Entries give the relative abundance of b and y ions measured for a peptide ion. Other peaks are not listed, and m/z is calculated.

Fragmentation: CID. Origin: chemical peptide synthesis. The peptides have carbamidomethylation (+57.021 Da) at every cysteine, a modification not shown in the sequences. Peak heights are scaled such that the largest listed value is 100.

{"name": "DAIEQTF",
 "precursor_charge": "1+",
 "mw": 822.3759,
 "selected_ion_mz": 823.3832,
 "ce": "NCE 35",
 "peaks": [[658.304, 100, "b6"], [557.257, 23, "b5"], [524.235, 14, "y4"], [395.193, 10, "y3"], [429.198, 8, "b4"], [300.155, 7, "b3"], [637.319, 6, "y5"], [708.356, 5, "y6"]]}

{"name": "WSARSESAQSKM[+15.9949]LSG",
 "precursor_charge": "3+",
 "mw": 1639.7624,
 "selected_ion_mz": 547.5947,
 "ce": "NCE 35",
 "peaks": [[739.856, 100, "b13^2"], [638.318, 45, "y6"], [502.233, 42, "b9^2"], [684.333, 27, "y13^2"], [438.204, 23, "b8^2"], [683.314, 21, "b12^2"], [766.376, 19, "y7"], [783.372, 14, "b14^2"], [727.849, 12, "y14^2"], [875.401, 12, "b8"], [501.257, 11, "b4"], [383.692, 10, "y7^2"], [527.248, 7, "y10^2"], [163.071, 5, "y2"], [609.797, 5, "b11^2"], [717.331, 5, "b6"], [804.363, 5, "b7"], [274.119, 4, "b2"], [402.685, 4, "b7^2"], [419.210, 4, "y8^2"], [462.726, 4, "y9^2"], [648.814, 4, "y12^2"], [276.155, 3, "y3"], [319.663, 3, "y6^2"], [359.169, 3, "b6^2"], [423.191, 3, "y4"], [1003.459, 3, "b9"]]}

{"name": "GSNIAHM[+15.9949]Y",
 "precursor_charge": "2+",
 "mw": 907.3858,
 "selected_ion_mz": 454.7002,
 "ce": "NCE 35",
 "peaks": [[537.213, 100, "y4"], [372.188, 39, "b4"], [443.225, 39, "b5"], [382.673, 22, "y6^2"], [466.175, 19, "y3"], [650.297, 15, "y5"], [182.081, 14, "y1"], [259.104, 12, "b3"], [764.340, 9, "y6"], [727.319, 8, "b7"], [426.189, 7, "y7^2"], [329.117, 5, "y2"], [364.163, 3, "b7^2"], [580.284, 3, "b6"], [145.061, 2, "b2"]]}

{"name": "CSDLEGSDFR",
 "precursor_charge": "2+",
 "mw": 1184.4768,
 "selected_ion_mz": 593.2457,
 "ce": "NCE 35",
 "peaks": [[581.268, 100, "y5"], [710.310, 72, "y6"], [322.187, 52, "y2"], [363.097, 38, "b3"], [938.421, 33, "y8"], [864.304, 31, "b8"], [823.394, 26, "y7"], [605.224, 23, "b5"], [476.181, 21, "b4"], [524.246, 12, "y4"], [248.070, 10, "b2"], [437.214, 9, "y3"], [749.277, 5, "b7"], [662.245, 4, "b6"], [1025.453, 4, "y9"], [1011.372, 3, "b9"], [175.119, 2, "y1"], [469.714, 2, "y8^2"], [513.230, 1, "y9^2"]]}

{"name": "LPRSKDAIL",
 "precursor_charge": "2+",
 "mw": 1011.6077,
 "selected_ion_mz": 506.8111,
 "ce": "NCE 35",
 "peaks": [[441.264, 100, "b8^2"], [768.436, 20, "b7"], [450.269, 19, "y8^2"], [384.722, 15, "b7^2"], [697.399, 9, "b6"], [881.520, 6, "b8"], [245.186, 5, "y2"], [431.250, 5, "y4"], [349.203, 4, "b6^2"], [454.277, 3, "b4"], [582.372, 3, "b5"], [367.245, 2, "b3"], [401.743, 2, "y7^2"], [211.144, 1, "b2"]]}

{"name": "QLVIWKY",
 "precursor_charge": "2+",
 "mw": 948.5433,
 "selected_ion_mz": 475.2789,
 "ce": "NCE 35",
 "peaks": [[496.255, 100, "y3"], [310.176, 52, "y2"], [609.340, 47, "y4"], [708.408, 26, "y5"], [182.081, 16, "y1"], [242.150, 12, "b2"], [341.218, 12, "b3"], [384.742, 12, "b6^2"], [768.477, 11, "b6"], [354.708, 7, "y5^2"], [640.382, 7, "b5"], [454.302, 6, "b4"], [305.173, 2, "y4^2"]]}

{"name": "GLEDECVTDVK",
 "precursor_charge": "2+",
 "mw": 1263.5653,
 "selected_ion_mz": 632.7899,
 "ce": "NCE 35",
 "peaks": [[462.256, 100, "y4"], [965.424, 83, "y8"], [547.737, 78, "y9^2"], [721.355, 53, "y6"], [1094.467, 51, "y9"], [1118.467, 45, "b10"], [361.208, 44, "y3"], [803.324, 43, "b7"], [1019.399, 36, "b9"], [850.398, 35, "y7"], [904.372, 33, "b8"], [246.181, 30, "y2"], [561.324, 26, "y5"], [544.225, 25, "b5"], [415.182, 14, "b4"], [704.256, 12, "b6"], [300.155, 9, "b3"], [604.279, 6, "y10^2"], [425.702, 2, "y7^2"]]}

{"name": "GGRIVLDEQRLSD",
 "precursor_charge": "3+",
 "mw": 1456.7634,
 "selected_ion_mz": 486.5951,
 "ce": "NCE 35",
 "peaks": [[662.870, 100, "b12^2"], [619.354, 49, "b11^2"], [420.732, 22, "b8^2"], [562.812, 20, "b10^2"], [356.211, 15, "b7^2"], [618.321, 15, "y5"], [596.388, 14, "b6"], [431.699, 12, "y7^2"], [221.077, 10, "y2"], [298.698, 10, "b6^2"], [711.415, 8, "b7"], [747.363, 7, "y6"], [374.185, 5, "y6^2"], [862.390, 5, "y7"], [309.664, 4, "y5^2"], [334.161, 4, "y3"], [384.235, 4, "b4"], [594.317, 3, "y10^2"], [672.367, 3, "y11^2"], [840.457, 3, "b8"], [242.156, 2, "b5^2"], [245.635, 2, "y4^2"], [271.151, 1, "b3"]]}

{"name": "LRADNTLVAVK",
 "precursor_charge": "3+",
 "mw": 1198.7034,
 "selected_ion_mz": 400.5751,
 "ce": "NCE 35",
 "peaks": [[416.287, 100, "y4"], [392.719, 54, "b7^2"], [336.177, 37, "b6^2"], [529.371, 30, "y5"], [317.218, 22, "y3"], [671.347, 19, "b6"], [315.713, 15, "y6^2"], [442.253, 11, "b8^2"], [265.189, 9, "y5^2"], [147.113, 7, "y1"], [208.647, 6, "y4^2"], [159.113, 4, "y3^2"], [171.118, 4, "b3^2"], [228.632, 4, "b4^2"], [246.181, 4, "y2"], [285.653, 4, "b5^2"], [456.257, 4, "b4"], [527.306, 4, "b10^2"], [570.299, 4, "b5"], [630.419, 4, "y6"], [784.431, 4, "b7"], [270.192, 2, "b2"], [341.230, 2, "b3"]]}